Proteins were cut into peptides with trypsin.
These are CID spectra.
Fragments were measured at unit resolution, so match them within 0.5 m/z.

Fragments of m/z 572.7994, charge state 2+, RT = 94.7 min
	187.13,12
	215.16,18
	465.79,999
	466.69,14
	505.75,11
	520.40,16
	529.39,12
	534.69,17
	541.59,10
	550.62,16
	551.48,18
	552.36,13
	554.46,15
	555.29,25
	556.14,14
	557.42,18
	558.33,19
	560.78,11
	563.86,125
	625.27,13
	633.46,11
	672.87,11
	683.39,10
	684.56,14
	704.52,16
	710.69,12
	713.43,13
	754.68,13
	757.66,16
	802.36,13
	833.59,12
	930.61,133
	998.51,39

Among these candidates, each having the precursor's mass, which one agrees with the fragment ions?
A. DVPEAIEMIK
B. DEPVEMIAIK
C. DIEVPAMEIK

Candidate A: DVPEAIEMIK. Per candidate, the matched b and y ions number 10 for A, 2 for B and 4 for C.

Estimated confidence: confident, 99%
Assigned peaks: y8++ (465.79) | p-H2O++ (563.86) | y8 (930.61) | b9 (998.51)